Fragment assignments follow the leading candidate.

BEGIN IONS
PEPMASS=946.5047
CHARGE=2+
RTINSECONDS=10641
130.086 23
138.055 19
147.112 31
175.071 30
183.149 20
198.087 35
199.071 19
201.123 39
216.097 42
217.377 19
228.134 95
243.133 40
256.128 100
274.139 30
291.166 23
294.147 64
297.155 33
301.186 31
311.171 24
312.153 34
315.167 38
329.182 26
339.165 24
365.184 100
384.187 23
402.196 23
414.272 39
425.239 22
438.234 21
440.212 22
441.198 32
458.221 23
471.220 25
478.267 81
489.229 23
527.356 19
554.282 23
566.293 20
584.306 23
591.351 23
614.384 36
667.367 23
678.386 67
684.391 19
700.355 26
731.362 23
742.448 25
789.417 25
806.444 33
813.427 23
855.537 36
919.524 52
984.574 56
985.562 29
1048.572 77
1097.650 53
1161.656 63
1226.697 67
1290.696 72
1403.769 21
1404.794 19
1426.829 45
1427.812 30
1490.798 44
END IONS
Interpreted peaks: 130.086 = y1-NH3 | 147.112 = y1 | 175.071 = b2 | 198.087 = QS-H2O internal | 201.123 = SL internal | 216.097 = QS internal | 228.134 = VQ internal | 243.133 = LE internal | 256.128 = b3-H2O | 274.139 = b3 | 294.147 = y2 | 297.155 = SVQ-H2O internal | 301.186 = y3-CH4SO | 311.171 = QSL-H2O internal | 315.167 = SVQ internal | 329.182 = QSL internal | 365.184 = y3 | 384.187 = b4-H2O | 402.196 = b4 | 414.272 = y4-CH4SO | 458.221 = QSLE internal | 471.220 = b5-H2O | 478.267 = y4 | 489.229 = b5 | 527.356 = y5-CH4SO | 584.306 = b6-H2O | 591.351 = y5 | 614.384 = y6-CH4SO | 678.386 = y6 | 731.362 = b7 | 742.448 = y7-CH4SO | 789.417 = y7-NH3 | 806.444 = y7 | 919.524 = y8 | 984.574 = y9-CH4SO | 1048.572 = y9 | 1097.650 = y10-CH4SO | 1161.656 = y10 | 1226.697 = y11-CH4SO | 1290.696 = y11 | 1403.769 = y12 | 1490.798 = y13
Sequence: SSVQSLEIELQSLLAM(ox)K
Estimated confidence: near certain, 99%
Modified residues: oxidation on M16
Error: -1.3 ppm
Intensity explained: 77%
Cleavages seen: 15 of 16
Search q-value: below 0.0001
Observed mass: 1890.995 Da

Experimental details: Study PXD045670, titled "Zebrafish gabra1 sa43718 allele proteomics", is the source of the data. The biological source of the sample is Danio rerio. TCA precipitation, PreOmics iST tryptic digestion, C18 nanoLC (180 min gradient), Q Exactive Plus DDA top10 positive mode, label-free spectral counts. Sample details: material: whole brain homogenate. Digestion of the proteins employed trypsin.